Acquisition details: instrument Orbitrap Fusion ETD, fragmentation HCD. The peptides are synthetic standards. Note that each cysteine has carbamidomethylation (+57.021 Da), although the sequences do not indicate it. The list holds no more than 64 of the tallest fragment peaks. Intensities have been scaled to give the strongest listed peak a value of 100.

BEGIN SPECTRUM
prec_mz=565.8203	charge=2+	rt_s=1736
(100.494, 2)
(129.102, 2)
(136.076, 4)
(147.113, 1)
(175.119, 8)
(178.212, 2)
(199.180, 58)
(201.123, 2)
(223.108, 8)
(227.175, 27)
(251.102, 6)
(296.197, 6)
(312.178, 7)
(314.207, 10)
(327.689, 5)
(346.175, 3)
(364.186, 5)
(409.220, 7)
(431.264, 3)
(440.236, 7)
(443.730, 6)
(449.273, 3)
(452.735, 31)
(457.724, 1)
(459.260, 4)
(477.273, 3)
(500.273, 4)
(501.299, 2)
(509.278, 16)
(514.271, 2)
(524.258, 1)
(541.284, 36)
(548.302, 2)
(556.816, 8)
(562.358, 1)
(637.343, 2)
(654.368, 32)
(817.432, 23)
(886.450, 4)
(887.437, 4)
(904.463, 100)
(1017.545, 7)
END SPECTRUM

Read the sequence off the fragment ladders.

The uncharged mass of the precursor at m/z 565.8203 (2+) is 1129.626 Da.

y ions, from the C-terminus, starting at water plus a proton (19.018):
y1 175.119: +156.101 = R
y2 312.178: +137.059 = H
y3 440.236: +128.058 = Q
y4 541.284: +101.048 = T
y5 654.368: +113.084 = L/I
y6 817.432: +163.064 = Y
y7 904.463: +87.031 = S
y8 1017.545: +113.082 = L/I
Last y -> MH+ (whole peptide): 113.09 = L/I

b series, N-terminal end first, starting from the mass of a proton (1.007):
b2 227.175: +226.168 = perhaps L/I + L/I
b3 314.207: +87.032 = S
b4 477.273: +163.066 = Y

Match: LLSYLTQHR, calculated mass 1129.624 Da. The ladders do not distinguish L from I.

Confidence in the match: confident, 99%
Fragment assignments:
- 136.08: imm(Y)
- 175.12: y1
- 199.18: a2
- 201.12: internal LS
- 223.11: internal SY-CO
- 227.18: b2
- 251.10: internal SY
- 296.20: b3-H2O
- 312.18: y2
- 314.21: b3
- 327.69: y5 2+
- 346.18: internal LSY-H2O
- 364.19: internal LSY
- 409.22: y6 2+
- 440.24: y3
- 443.73: y7-H2O 2+
- 449.27: a4
- 452.74: y7 2+
- 459.26: b4-H2O
- 477.27: b4
- 500.27: y8-H2O 2+
- 509.28: y8 2+
- 524.26: y4-NH3
- 541.28: y4
- 556.82: precursor-H2O 2+
- 637.34: y5-NH3
- 654.37: y5
- 817.43: y6
- 886.45: y7-H2O
- 887.44: y7-NH3
- 904.46: y7
- 1017.55: y8